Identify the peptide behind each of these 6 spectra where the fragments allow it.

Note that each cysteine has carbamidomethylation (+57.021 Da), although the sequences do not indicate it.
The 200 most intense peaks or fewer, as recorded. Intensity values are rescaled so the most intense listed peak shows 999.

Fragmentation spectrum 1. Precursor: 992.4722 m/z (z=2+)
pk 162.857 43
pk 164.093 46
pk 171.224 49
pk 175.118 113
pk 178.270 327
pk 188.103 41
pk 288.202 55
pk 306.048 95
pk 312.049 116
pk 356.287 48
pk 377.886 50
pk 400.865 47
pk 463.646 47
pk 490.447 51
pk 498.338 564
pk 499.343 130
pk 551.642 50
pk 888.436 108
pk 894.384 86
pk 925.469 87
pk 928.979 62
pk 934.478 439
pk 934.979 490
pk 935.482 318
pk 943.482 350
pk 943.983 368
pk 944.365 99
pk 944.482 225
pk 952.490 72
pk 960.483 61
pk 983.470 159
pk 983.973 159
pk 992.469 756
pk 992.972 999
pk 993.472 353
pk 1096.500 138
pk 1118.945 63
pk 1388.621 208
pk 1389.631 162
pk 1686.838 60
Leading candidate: unidentified

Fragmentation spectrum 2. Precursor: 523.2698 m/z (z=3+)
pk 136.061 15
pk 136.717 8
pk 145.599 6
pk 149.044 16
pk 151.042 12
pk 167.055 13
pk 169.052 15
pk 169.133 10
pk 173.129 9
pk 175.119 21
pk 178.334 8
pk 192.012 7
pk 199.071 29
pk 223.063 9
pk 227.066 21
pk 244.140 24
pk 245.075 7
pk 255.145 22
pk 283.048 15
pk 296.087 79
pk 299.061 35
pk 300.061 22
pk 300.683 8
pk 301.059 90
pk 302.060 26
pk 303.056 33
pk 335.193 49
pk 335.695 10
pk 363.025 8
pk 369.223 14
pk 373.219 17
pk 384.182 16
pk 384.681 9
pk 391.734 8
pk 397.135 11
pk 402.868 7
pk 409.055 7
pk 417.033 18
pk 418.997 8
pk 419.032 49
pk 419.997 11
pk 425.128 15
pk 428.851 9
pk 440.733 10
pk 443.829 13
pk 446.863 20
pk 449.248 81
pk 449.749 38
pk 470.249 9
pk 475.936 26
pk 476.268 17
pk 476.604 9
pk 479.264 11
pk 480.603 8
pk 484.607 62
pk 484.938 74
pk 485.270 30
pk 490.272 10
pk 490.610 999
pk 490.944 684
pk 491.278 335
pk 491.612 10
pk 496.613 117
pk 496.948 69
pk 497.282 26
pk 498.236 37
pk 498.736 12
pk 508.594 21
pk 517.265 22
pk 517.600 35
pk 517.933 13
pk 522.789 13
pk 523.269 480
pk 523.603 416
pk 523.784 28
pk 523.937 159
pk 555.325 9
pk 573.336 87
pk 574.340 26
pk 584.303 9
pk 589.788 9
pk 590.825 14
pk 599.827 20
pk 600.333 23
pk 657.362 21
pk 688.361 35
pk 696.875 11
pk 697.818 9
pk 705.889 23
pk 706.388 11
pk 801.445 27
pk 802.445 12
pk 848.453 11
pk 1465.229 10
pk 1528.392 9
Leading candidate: RSSRLS[+79.9663]LDSITPR (confidence 0.60) or RSS[+79.9663]RLSLDSITPR (confidence 0.30) or RS[+79.9663]SRLSLDSITPR (confidence 0.10)
The fragments leave the site open.
Fragment annotation for the first candidate: y1 at 175.119, b2 at 244.140, y2-NH3 at 255.145, b5^2 at 300.683, b6-H3PO4^2 at 335.193, b6-H3PO4^2 13C at 335.695, y3 at 373.219, b6^2 at 384.182, b6^2 13C at 384.681, b7-H3PO4^2 at 391.734, b8-H3PO4^2 at 449.248, b8-H3PO4^2 13C at 449.749, b4-NH3 at 470.249, precursor-H3PO4^3 at 490.610, precursor-H3PO4^3 13C at 490.944, precursor-H3PO4^3 13C2 at 491.278, precursor-H3PO4^3 13C3 at 491.612, b8^2 at 498.236, b8^2 13C at 498.736, precursor-H2O^3 at 517.265, precursor-H2O^3 13C at 517.600, precursor-H2O^3 13C2 at 517.933, precursor^3 at 523.269, precursor^3 13C at 523.603, precursor^3 13C2 at 523.937, y5-H2O at 555.325, y5 at 573.336, y5 13C at 574.340, b11-H3PO4^2 at 599.827, b11-H3PO4^2 13C at 600.333, y12-H3PO4^2 at 657.362, y6 at 688.361, y7 at 801.445, y7 13C at 802.445

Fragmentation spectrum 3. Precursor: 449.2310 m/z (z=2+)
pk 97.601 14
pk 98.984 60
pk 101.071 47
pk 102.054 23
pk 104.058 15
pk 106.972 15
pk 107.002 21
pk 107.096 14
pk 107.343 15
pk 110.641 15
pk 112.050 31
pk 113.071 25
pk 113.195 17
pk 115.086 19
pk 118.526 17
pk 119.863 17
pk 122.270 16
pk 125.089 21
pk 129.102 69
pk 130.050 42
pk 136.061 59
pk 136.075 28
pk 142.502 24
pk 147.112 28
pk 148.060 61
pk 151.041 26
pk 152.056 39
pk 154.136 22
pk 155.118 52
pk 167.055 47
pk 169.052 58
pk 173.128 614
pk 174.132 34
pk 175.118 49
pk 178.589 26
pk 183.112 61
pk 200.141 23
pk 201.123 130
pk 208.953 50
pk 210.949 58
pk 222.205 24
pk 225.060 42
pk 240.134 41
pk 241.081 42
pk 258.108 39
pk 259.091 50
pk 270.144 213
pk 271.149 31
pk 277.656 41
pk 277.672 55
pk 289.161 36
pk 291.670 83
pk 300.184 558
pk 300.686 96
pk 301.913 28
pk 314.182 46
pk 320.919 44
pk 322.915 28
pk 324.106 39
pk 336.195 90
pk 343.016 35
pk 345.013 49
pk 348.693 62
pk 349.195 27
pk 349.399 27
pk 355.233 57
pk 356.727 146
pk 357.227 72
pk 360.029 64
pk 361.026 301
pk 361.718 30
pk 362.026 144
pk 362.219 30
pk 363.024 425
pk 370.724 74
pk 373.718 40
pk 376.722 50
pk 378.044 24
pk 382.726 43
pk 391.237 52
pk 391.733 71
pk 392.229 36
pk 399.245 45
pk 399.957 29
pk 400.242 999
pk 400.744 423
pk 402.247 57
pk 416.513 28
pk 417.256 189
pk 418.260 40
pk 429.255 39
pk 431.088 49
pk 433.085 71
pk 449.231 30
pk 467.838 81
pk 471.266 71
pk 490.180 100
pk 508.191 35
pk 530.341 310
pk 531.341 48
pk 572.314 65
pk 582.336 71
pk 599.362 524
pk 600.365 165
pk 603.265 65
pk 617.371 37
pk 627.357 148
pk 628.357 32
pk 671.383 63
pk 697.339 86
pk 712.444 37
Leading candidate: SLS[+79.9663]INRK (confidence 0.99)
Elemental formula: C34H65N12O14P
Fragment annotation: y1-H2O at 129.102, y1 at 147.112, a2 at 173.128, a2 13C at 174.132, b2-H2O at 183.112, b2 at 201.123, b3-H3PO4 at 270.144, NR internal at 271.149, y5-H3PO4^2 at 300.184, y5-H3PO4^2 13C at 300.686, y6-H3PO4^2 at 356.727, y6-H3PO4^2 13C at 357.227, y3-H2O at 399.245, precursor-H3PO4^2 at 400.242, precursor-H3PO4^2 13C at 400.744, y3 at 417.256, y3 13C at 418.260, precursor^2 at 449.231, y4 at 530.341, y4 13C at 531.341, y5-H3PO4 at 599.362, y5-H3PO4 13C at 600.365, y5 at 697.339, y6-H3PO4 at 712.444

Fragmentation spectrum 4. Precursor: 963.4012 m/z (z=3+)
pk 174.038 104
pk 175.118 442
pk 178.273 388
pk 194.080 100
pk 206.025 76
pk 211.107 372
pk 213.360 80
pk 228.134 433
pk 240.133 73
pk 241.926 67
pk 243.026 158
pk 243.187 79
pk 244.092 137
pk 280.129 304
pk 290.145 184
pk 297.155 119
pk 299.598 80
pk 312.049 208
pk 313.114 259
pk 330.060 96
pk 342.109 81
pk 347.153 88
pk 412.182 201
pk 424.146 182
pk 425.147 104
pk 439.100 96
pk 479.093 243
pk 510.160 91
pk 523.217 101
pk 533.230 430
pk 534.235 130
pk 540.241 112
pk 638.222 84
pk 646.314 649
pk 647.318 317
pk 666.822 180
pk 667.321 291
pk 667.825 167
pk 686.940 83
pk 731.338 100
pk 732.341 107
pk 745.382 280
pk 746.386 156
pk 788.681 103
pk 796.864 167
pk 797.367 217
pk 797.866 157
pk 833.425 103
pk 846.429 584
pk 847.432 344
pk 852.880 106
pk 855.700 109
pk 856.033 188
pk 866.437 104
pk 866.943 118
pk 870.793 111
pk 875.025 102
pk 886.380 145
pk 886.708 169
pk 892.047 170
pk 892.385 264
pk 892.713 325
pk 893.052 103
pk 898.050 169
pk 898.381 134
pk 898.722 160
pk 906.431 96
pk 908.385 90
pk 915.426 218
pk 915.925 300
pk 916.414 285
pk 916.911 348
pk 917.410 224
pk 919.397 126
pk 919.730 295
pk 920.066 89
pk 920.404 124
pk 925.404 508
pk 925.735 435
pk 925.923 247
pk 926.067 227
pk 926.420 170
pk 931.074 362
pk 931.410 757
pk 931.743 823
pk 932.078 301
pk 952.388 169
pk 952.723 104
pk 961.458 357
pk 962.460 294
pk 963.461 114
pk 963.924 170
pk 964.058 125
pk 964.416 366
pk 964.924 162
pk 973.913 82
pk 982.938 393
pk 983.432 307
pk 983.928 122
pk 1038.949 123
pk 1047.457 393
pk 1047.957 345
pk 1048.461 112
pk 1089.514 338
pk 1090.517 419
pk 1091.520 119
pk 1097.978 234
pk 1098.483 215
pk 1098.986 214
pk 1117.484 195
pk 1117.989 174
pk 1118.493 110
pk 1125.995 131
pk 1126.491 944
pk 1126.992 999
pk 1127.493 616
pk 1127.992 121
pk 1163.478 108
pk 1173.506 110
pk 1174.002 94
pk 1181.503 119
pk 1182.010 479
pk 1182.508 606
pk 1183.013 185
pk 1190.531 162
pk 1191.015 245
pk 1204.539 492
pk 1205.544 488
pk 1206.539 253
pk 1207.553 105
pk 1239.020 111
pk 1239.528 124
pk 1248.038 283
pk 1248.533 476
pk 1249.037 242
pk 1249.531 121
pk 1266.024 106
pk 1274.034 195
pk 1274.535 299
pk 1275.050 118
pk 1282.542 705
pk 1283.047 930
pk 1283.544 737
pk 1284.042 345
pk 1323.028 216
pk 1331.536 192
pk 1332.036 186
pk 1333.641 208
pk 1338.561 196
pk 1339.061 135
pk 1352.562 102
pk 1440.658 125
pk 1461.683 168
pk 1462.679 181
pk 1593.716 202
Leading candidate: VQS[+79.9663]DQGTEDQQMEKDQDTVINEDR (confidence 0.98)
Elemental formula: C110H179N34O53PS
Fragment annotation: y1 at 175.118, b2-NH3 at 211.107, b2 at 228.134, y2 at 290.145, b3-H3PO4 at 297.155, b4-H3PO4 at 412.182, b4 at 510.160, y4 at 533.230, y4 13C at 534.235, b5-H3PO4 at 540.241, b5 at 638.222, y5 at 646.314, y5 13C at 647.318, y11^2 at 666.822, y11^2 13C at 667.321, y11^2 13C2 at 667.825, y12^2 at 731.338, y6 at 745.382, y6 13C at 746.386, y13^2 at 796.864, y13^2 13C at 797.367, y13^2 13C2 at 797.866, y7 at 846.429, y7 13C at 847.432, y15-H2O^2 at 915.925, y15-NH3^2 at 916.414, y15-NH3^2 13C at 916.911, y15-NH3^2 13C2 at 917.410, y8 at 961.458, y8 13C at 962.460, y8 13C2 at 963.461, y16-NH3^2 at 973.913, y9 at 1089.514, y9 13C at 1090.517, y9 13C2 at 1091.520, y19-NH3^2 at 1117.484, y19-NH3^2 13C at 1117.989, y19-NH3^2 13C2 at 1118.493, y19^2 at 1125.995, y20-NH3^2 at 1181.503, y10 at 1204.539, y10 13C at 1205.544, y10 13C2 at 1206.539, y10 13C3 at 1207.553, y21-NH3^2 at 1239.020, y21-NH3^2 13C at 1239.528, y12 at 1461.683, y12 13C at 1462.679

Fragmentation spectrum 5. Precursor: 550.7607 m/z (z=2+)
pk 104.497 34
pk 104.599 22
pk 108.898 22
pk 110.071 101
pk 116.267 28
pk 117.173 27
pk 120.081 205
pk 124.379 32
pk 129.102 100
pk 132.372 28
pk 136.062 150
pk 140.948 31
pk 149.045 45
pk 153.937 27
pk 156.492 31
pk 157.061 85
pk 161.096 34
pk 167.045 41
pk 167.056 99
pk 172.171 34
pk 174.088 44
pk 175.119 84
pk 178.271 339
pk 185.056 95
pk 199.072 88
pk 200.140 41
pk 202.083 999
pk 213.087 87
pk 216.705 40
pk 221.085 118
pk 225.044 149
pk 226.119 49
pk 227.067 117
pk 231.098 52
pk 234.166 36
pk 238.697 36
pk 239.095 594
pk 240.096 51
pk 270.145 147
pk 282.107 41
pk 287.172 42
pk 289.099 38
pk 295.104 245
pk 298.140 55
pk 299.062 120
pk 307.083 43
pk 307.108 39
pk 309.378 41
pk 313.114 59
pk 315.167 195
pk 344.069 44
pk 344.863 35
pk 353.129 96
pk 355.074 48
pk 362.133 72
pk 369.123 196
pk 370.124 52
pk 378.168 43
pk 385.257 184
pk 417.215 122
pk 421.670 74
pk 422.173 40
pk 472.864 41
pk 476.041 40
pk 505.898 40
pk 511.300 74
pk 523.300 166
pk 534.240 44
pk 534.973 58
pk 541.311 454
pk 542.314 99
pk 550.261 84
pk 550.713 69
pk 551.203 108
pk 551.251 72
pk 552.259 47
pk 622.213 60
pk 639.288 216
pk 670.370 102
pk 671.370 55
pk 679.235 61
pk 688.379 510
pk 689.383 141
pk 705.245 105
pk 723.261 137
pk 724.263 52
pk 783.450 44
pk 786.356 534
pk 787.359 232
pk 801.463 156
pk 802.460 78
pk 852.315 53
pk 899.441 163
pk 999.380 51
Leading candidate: SNIFSS[+79.9663]PIR (confidence 0.85) or SNIFS[+79.9663]SPIR (confidence 0.10)
The fragments leave the site open.
Elemental formula: C45H74N13O17P
Fragment annotation for the first candidate: F immonium at 120.081, a2 at 174.088, y1 at 175.119, b2-NH3 at 185.056, b2 at 202.083, a3 at 287.172, b3-NH3 at 298.140, b3 at 315.167, y3 at 385.257, y4-H2O at 534.240, y5-H3PO4 at 541.311, y5-H3PO4 13C at 542.314, y5 at 639.288, y6-H3PO4 at 688.379, y6-H3PO4 13C at 689.383, y6 at 786.356, y6 13C at 787.359, y7-H3PO4 at 801.463, y7-H3PO4 13C at 802.460, y7 at 899.441

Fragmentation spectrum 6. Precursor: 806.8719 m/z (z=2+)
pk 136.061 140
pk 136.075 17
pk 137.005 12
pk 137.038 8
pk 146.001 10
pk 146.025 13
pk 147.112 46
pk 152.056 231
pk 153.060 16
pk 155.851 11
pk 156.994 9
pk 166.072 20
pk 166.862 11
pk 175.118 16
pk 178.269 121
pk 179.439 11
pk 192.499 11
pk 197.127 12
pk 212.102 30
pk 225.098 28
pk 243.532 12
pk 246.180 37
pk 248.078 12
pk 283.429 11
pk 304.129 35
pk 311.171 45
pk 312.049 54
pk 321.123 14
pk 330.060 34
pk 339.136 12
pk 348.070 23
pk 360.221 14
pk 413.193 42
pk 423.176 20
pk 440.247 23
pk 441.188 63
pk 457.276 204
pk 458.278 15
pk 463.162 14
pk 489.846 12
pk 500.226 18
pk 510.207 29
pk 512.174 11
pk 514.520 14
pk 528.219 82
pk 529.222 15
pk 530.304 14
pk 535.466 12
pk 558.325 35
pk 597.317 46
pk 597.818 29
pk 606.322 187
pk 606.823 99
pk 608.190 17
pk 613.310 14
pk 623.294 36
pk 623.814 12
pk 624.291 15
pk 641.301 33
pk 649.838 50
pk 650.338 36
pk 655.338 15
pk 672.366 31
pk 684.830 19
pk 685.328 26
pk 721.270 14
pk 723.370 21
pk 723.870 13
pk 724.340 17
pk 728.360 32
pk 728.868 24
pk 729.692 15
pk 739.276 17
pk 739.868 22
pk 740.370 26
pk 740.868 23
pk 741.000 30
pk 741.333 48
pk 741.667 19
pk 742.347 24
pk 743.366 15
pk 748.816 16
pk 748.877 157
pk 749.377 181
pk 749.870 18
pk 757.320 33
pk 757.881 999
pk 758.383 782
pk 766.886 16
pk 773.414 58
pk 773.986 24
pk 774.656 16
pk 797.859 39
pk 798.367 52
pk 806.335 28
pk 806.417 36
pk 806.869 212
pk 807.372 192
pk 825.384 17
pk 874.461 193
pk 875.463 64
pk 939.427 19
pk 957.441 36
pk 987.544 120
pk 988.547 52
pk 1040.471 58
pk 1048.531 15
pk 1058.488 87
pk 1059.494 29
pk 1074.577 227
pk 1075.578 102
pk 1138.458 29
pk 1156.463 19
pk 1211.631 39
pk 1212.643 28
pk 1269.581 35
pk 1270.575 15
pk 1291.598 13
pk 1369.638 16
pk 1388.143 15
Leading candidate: S[+79.9663]FSHSITTNTPNVK (confidence 0.98)
Elemental formula: C66H106N19O26P
Fragment annotation: y1 at 147.112, PN internal at 212.102, SH internal at 225.098, y2 at 246.180, b3-H3PO4 at 304.129, PNV internal at 311.171, y3 at 360.221, y4-NH3 at 440.247, b4-H3PO4 at 441.188, y4 at 457.276, y4 13C at 458.278, y5 at 558.325, y11-H2O^2 at 597.317, y11-H2O^2 13C at 597.818, y11^2 at 606.322, y11^2 13C at 606.823, b5-H2O at 608.190, b6-H3PO4 at 641.301, y12^2 at 649.838, y12^2 13C at 650.338, y6-NH3 at 655.338, y6 at 672.366, b13-H3PO4^2 at 684.830, b13-H3PO4^2 13C at 685.328, b6-H2O at 721.270, y13^2 at 723.370, y13^2 13C at 723.870, b6 at 739.276, b7-H3PO4 at 742.347, precursor-H3PO4^2 at 757.881, precursor-H3PO4^2 13C at 758.383, y7 at 773.414, precursor-H2O^2 at 797.859, precursor-H2O^2 13C at 798.367, precursor^2 at 806.869, precursor^2 13C at 807.372, y8 at 874.461, y8 13C at 875.463, b9-H3PO4 at 957.441, y9 at 987.544, y9 13C at 988.547, b10-H3PO4 at 1058.488, b10-H3PO4 13C at 1059.494, y10 at 1074.577, y10 13C at 1075.578, b10-H2O at 1138.458, b10 at 1156.463, y11 at 1211.631, y11 13C at 1212.643, b12-H3PO4 at 1269.581, b12-H3PO4 13C at 1270.575

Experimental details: Species listed for the study: Saccharomyces cerevisiae and Homo sapiens. The study asks how TORC1 controls dormant ribosomes held by the preservation factor Stm1 under rapamycin or nitrogen starvation, and whether TORC1 phosphorylates Stm1 on re-feeding; the mammalian ortholog SERBP1 is also studied. The instrument used was Orbitrap Fusion Lumos.